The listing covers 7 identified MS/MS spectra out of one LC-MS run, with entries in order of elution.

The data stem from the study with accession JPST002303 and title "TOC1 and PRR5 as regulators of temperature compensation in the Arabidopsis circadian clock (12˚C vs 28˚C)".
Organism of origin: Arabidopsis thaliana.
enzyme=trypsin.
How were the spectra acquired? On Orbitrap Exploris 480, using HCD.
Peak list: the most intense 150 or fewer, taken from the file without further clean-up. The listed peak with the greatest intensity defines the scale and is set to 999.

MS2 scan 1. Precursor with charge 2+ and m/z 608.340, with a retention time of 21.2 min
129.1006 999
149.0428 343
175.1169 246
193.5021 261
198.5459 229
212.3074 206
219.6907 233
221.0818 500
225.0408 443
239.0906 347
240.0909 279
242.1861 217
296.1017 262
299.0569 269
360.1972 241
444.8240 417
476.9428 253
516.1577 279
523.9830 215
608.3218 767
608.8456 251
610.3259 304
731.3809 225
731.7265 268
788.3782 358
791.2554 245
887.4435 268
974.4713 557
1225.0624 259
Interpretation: KLSVGGSVEPSR
Match probability: 0.90
Modified residues: none; Bonds covered: 4 of 11
Assigned peaks: y1 175.1169, y8 788.3782, y9 887.4435, y10 974.4713, b2 242.1861

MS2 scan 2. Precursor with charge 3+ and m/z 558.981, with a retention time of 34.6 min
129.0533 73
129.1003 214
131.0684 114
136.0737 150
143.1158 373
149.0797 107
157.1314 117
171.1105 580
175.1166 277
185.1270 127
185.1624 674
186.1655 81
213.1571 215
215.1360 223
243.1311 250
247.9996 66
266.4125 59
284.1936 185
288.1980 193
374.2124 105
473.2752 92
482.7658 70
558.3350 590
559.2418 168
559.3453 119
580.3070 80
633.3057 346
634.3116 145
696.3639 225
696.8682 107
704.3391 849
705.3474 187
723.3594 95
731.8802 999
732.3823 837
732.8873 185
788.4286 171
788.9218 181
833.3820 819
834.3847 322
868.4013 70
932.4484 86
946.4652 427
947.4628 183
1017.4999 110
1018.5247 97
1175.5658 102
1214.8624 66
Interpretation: VIAANKDRNLYELR
Match probability: 0.90
Modified residues: none; Bonds covered: 6 of 13
Assigned peaks: y1 175.1166, y2 288.1980, y4 580.3070, y11²⁺ 696.3639, y12²⁺ 731.8802, y13²⁺ 788.4286, b2 213.1571, b3 284.1936, y12-NH3²⁺ 723.3594, b9-H2O²⁺ 482.7658, a2 185.1624, immonium Y 136.0737, a2 M+1 186.1655, y11²⁺ M+1 696.8682, y12²⁺ M+1 732.3823, y12²⁺ M+2 732.8873
Apparently also in the isolation window: VALEAC[+57.0215]VQAR/2 at m/z 558.80, with b2 171.1105, y3 374.2124, y4 473.2752, y5 633.3057, y6 704.3391, y7 833.3820, y8 946.4652, y9 1017.4999

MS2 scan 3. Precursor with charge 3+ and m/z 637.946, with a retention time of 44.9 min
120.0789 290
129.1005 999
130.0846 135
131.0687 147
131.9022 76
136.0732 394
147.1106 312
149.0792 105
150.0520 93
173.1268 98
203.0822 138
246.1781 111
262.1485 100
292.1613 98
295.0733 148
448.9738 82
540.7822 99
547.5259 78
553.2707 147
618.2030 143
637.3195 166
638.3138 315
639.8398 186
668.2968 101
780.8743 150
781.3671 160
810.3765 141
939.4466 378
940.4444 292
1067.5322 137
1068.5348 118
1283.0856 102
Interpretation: M[+15.9949]M[+15.9949]GDSGAYKGTIDC[+57.0215]FVK
Match probability: 0.90
Modified residues: oxidation on M1, oxidation on M2 and carbamidomethylation on C14; Bonds covered: 7 of 16; Protein match: Mitochondrial uncoupling protein 1 (PUMP1, O81845); Protein's organism: Arabidopsis thaliana
Assigned peaks: y1 147.1106, y2 246.1781, y4 553.2707, y5 668.2968, y8 939.4466, y9 1067.5322, b2 295.0733, y1-H2O 129.1005, y1-NH3 130.0846, YK internal 292.1613, immonium F 120.0789, immonium Y 136.0732, y8 M+1 940.4444, y9 M+1 1068.5348

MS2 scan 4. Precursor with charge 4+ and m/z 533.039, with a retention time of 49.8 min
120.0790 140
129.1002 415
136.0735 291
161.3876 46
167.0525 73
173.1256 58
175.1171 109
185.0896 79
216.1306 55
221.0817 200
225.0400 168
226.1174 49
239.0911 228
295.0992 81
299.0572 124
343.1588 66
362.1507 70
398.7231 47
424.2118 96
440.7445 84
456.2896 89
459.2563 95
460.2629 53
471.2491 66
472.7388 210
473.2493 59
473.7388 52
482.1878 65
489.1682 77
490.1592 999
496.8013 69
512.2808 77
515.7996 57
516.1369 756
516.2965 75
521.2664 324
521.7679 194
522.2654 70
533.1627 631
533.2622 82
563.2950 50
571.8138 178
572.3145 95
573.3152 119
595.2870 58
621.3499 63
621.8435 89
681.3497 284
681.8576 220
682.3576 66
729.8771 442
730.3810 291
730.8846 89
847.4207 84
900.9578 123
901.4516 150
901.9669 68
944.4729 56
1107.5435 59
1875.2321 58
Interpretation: ISKPSSAPSEDRIFASPLAR
Match probability: 0.90
Modified residues: none; Bonds covered: 7 of 19
Assigned peaks: y1 175.1171, y4 456.2896, y9²⁺ 515.7996, y10²⁺ 573.3152, y12²⁺ 681.3497, y13²⁺ 729.8771, y17²⁺ 900.9578, a2 173.1256, immonium F 120.0790, y12²⁺ M+1 681.8576, y12²⁺ M+2 682.3576, y13²⁺ M+1 730.3810, y13²⁺ M+2 730.8846, y17²⁺ M+1 901.4516

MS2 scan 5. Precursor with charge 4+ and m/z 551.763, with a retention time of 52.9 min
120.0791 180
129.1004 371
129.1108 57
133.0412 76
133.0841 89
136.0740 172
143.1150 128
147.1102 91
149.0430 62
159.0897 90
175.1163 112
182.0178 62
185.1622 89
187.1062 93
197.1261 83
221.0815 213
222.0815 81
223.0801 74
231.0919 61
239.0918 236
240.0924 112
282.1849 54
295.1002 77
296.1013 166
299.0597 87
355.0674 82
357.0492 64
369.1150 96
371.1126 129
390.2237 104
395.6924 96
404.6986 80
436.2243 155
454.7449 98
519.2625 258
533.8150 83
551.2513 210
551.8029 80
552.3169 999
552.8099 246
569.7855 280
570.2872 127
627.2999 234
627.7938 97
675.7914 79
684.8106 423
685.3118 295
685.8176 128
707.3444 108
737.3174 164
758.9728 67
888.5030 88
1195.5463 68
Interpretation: C[+57.0215]YKLDGVDDTEEYLATRR
Match probability: 0.90
Modified residues: carbamidomethylation on C1; Bonds covered: 8 of 17
Assigned peaks: y1 175.1163, y6²⁺ 390.2237, y7²⁺ 454.7449, y8²⁺ 519.2625, y9²⁺ 569.7855, y10²⁺ 627.2999, y11²⁺ 684.8106, b6 737.3174, a1 133.0412, a2 296.1013, immonium R 129.1108, immonium Y 136.0740, y9²⁺ M+1 570.2872, y11²⁺ M+1 685.3118, y11²⁺ M+2 685.8176

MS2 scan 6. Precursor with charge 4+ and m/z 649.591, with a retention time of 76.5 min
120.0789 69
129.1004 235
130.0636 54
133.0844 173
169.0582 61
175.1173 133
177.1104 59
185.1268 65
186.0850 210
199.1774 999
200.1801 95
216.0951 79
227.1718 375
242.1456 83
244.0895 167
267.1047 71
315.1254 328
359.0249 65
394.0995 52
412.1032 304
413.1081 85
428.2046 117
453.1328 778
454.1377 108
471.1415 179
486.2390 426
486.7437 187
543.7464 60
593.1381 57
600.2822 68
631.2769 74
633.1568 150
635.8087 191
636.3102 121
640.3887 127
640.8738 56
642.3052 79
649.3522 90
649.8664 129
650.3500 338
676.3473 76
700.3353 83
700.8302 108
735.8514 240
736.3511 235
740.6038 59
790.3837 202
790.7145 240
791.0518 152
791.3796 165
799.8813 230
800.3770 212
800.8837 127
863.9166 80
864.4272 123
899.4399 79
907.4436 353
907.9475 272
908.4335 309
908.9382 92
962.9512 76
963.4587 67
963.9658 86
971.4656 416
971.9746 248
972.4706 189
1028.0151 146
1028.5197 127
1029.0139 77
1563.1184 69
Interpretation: LLANELQSKQAEAIDFMGASFRR
Match probability: 0.90
Modified residues: none; Bonds covered: 10 of 22
Assigned peaks: y1 175.1173, y8²⁺ 486.2390, y11²⁺ 635.8087, y12²⁺ 700.3353, y13²⁺ 735.8514, y14²⁺ 799.8813, y16²⁺ 907.4436, y17²⁺ 971.4656, y18²⁺ 1028.0151, y21³⁺ 790.3837, b2 227.1718, y6-NH3 676.3473, y17-NH3²⁺ 962.9512, a2 199.1774, LA internal 185.1268, AN internal 186.0850, QS internal 216.0951, LQ internal 242.1456, NE internal 244.0895, ANE internal 315.1254, immonium F 120.0789, a2 M+1 200.1801, y8²⁺ M+1 486.7437, y11²⁺ M+1 636.3102, y13²⁺ M+1 736.3511, y21³⁺ M+1 790.7145, y21³⁺ M+2 791.0518, y21³⁺ M+3 791.3796, y14²⁺ M+1 800.3770, y14²⁺ M+2 800.8837, y16²⁺ M+1 907.9475, y17-NH3²⁺ M+1 963.4587, y17-NH3²⁺ M+2 963.9658, y17²⁺ M+1 971.9746, y17²⁺ M+2 972.4706, y18²⁺ M+1 1028.5197, y18²⁺ M+2 1029.0139

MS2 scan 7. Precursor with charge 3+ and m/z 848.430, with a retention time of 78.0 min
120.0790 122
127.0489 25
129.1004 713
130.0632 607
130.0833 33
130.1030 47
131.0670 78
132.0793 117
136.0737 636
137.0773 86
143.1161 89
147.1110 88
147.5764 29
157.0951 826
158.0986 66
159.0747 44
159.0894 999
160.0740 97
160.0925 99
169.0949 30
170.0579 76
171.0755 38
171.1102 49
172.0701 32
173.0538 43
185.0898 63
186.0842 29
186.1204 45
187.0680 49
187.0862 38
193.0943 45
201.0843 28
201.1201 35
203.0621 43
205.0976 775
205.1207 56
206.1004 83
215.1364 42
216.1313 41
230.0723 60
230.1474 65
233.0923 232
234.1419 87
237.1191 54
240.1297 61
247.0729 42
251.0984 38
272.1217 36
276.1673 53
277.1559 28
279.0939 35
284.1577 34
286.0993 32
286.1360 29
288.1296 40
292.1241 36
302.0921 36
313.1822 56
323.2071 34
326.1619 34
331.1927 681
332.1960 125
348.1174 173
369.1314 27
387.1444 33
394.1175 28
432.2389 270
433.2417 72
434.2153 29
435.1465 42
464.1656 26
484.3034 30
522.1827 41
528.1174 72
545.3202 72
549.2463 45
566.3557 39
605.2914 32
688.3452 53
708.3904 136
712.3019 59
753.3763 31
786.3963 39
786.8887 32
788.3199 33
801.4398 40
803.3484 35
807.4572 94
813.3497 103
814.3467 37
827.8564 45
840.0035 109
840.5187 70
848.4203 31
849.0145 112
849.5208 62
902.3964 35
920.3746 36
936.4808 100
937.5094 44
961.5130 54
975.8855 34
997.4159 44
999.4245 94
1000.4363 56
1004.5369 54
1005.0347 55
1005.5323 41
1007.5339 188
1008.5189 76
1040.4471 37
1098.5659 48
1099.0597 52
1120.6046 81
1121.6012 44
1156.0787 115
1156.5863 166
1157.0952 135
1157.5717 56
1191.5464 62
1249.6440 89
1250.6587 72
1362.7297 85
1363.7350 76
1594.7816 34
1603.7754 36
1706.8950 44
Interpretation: TMDSTSLTSEKLELAEVYLTPSK
Match probability: 0.99
Modified residues: none; Bonds covered: 17 of 22; Protein match: Proteasome subunit alpha type-4-A (PAC1, O81148); Protein's organism: Arabidopsis thaliana
Assigned peaks: y1 147.1110, y2 234.1419, y3 331.1927, y4 432.2389, y5 545.3202, y6 708.3904, y7 807.4572, y8 936.4808, y9 1007.5339, y10 1120.6046, y11 1249.6440, y12 1362.7297, y15 1706.8950, y18²⁺ 1004.5369, y20²⁺ 1098.5659, y21²⁺ 1156.0787, b2 233.0923, b3 348.1174, b4 435.1465, y1-H2O 129.1004, y1-NH3 130.0833, y2-H2O 216.1313, y3-H2O 313.1822, y3-H2O²⁺ 157.0951, y14-H2O²⁺ 801.4398, a2 205.0976, precursor³⁺ 848.4203, PS internal 185.0898, AE internal 201.0843, SL internal 201.1201, DS internal 203.0621, LT internal 215.1364, MD internal 247.0729, TPS internal 286.1360, KLEL internal 484.3034, immonium Y 136.0737, y1-H2O M+1 130.1030, immonium Y M+1 137.0773, a2 M+1 206.1004, y3 M+1 332.1960, y4 M+1 433.2417, y18²⁺ M+1 1005.0347, y18²⁺ M+2 1005.5323, y20²⁺ M+1 1099.0597, y10 M+1 1121.6012, y21²⁺ M+1 1156.5863, y21²⁺ M+2 1157.0952, y12 M+1 1363.7350